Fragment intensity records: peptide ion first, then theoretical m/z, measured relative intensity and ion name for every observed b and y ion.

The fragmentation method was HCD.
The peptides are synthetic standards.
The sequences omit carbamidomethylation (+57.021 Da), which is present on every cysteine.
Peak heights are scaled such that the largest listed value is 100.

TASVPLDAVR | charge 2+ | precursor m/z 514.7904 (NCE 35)
173.0921 24 (b2)
175.1190 7 (y1)
260.1241 15 (b3)
274.1874 1 (y2)
335.6978 16 (y6++)
345.2245 15 (y3)
359.1925 1 (b4)
385.2320 1 (y7++)
460.2514 7 (y4)
573.3355 6 (y5)
670.3882 100 (y6)
769.4567 6 (y7)
856.4887 31 (y8)
927.5258 1 (y9)

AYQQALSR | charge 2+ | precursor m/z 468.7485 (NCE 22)
175.1190 7 (y1)
223.6397 1 (y4++)
235.1077 68 (b2)
262.1510 41 (y2)
287.6690 1 (y5++)
351.6983 100 (y6++)
363.1663 33 (b3)
375.2350 33 (y3)
433.2299 40 (y7++)
446.2722 55 (y4)
491.2249 10 (b4)
562.2620 12 (b5)
574.3307 95 (y5)
675.3461 5 (b6)
702.3893 100 (y6)
762.3781 1 (b7)
865.4526 2 (y7)

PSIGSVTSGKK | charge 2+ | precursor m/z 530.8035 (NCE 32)
147.1128 16 (y1)
185.0921 79 (b2)
275.2078 4 (y2)
298.1761 12 (b3)
332.2292 6 (y3)
353.7083 1 (y7++)
355.1976 6 (b4)
382.2191 2 (y8++)
419.2613 10 (y4)
438.7611 10 (y9++)
442.2296 3 (b5)
482.2771 11 (y10++)
520.3090 18 (y5)
541.2980 2 (b6)
619.3774 9 (y6)
642.3457 2 (b7)
706.4094 19 (y7)
729.3777 1 (b8)
763.4308 100 (y8)
786.3992 1 (b9)
876.5149 62 (y9)
914.4942 6 (b10)
963.5469 66 (y10)

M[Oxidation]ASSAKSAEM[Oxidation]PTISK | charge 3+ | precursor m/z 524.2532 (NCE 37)
147.1128 41 (y1)
219.0798 54 (b2)
234.1448 99 (y2)
273.1683 11 (y5++)
306.1118 7 (b3)
346.6860 3 (y6++)
347.2289 30 (y3)
440.1975 4 (b9++)
448.2766 15 (y4)
464.1810 3 (b5)
513.7151 2 (b10++)
545.3293 100 (y5)
554.2894 12 (y10++)
589.8079 7 (y11++)
592.2759 2 (b6)
633.3239 10 (y12++)
676.8400 18 (y13++)
679.3079 2 (b7)
692.3647 18 (y6)
712.3585 4 (y14++)
750.3451 2 (b8)
821.4073 11 (y7)
879.3876 7 (b9)
892.4445 13 (y8)
979.4765 28 (y9)
1026.4231 2 (b10)
1107.5714 5 (y10)

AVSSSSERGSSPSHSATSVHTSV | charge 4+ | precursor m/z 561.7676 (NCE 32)
171.1128 51 (b2)
205.1183 7 (y2)
258.1448 12 (b3)
306.1660 8 (y3)
443.2249 15 (y4)
513.2542 10 (y10++)
518.2387 4 (b11++)
605.2966 4 (y12++)
633.9645 3 (y19+++)
646.9682 29 (b20+++)
662.9752 11 (y20+++)
680.6508 17 (b21+++)
691.9859 93 (y21+++)
692.3286 100 (y14++)
720.8393 3 (y15++)
725.0087 3 (y22+++)
730.3730 3 (y7)
757.8452 20 (b16++)
801.4101 8 (y8)
808.3690 12 (b17++)
888.4421 19 (y9)

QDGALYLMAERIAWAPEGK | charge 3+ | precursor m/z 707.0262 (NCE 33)
147.1128 34 (y1)
204.1343 63 (y2)
244.0928 21 (b2)
333.1768 3 (y3)
372.1514 5 (b4)
430.2296 100 (y4)
501.2667 29 (y5)
514.2878 4 (y9++)
578.8091 4 (y10++)
614.3276 16 (y11++)
679.8479 28 (y12++)
687.3461 11 (y6)
736.3900 50 (y13++)
758.3832 10 (y7)
817.9216 47 (y14++)
874.4636 14 (y15++)
938.4929 20 (y17++)
986.9829 6 (b18++)
1227.6481 13 (y11)
1358.6885 5 (y12)

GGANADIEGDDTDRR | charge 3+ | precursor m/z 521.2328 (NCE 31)
115.0502 6 (b2)
166.1137 6 (y2++)
175.1190 5 (y1)
186.0873 23 (b3)
274.1510 6 (y4++)
300.1302 6 (b4)
331.2201 18 (y2)
331.6645 10 (y5++)
371.1674 5 (b5)
389.1779 1 (y6++)
417.6887 25 (y7++)
446.2470 1 (y3)
482.2100 36 (y8++)
538.7520 73 (y9++)
547.2947 4 (y4)
596.2654 100 (y10++)
599.2784 1 (b7)
631.7840 77 (y11++)
662.3217 2 (y5)
688.8055 66 (y12++)
694.2897 8 (b14++)
724.3240 12 (y13++)
752.8348 1 (y14++)
834.3701 1 (y7)
963.4126 1 (y8)

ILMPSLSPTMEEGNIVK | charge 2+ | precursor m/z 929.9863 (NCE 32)
147.1128 7 (y1)
227.1754 100 (b2)
246.1812 9 (y2)
358.2159 5 (b3)
359.2653 2 (y3)
455.2686 1 (b4)
473.3082 3 (y4)
530.3297 15 (y5)
542.3007 3 (b5)
559.2816 12 (y10++)
602.7975 4 (y11++)
655.3848 2 (b6)
659.3723 12 (y6)
751.3820 28 (y14++)
788.4149 11 (y7)
816.9022 9 (y15++)
919.4553 8 (y8)
1020.5031 7 (y9)
1117.5558 87 (y10)
1204.5878 50 (y11)
1317.6719 12 (y12)
1404.7039 15 (y13)
1501.7567 43 (y14)
1632.7971 4 (y15)

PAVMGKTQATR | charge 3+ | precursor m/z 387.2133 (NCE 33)
169.0972 68 (b2)
175.1190 30 (y1)
268.1656 16 (b3)
276.1666 16 (y2)
347.2037 23 (y3)
381.2169 21 (y7++)
446.7371 83 (y8++)
475.2623 36 (y4)
496.2713 19 (y9++)
576.3100 92 (y5)
761.4265 100 (y7)
892.4669 55 (y8)

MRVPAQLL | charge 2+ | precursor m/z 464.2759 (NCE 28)
132.1019 15 (y1)
242.6387 3 (b4++)
245.1860 21 (y2)
278.1572 7 (b5++)
288.1489 3 (b2)
342.1865 20 (b6++)
373.2445 1 (y3)
387.2173 6 (b3)
398.7285 8 (b7++)
484.2701 1 (b4)
541.3344 1 (y5)
555.3072 24 (b5)
640.4028 1 (y6)
683.3657 100 (b6)
796.4498 22 (b7)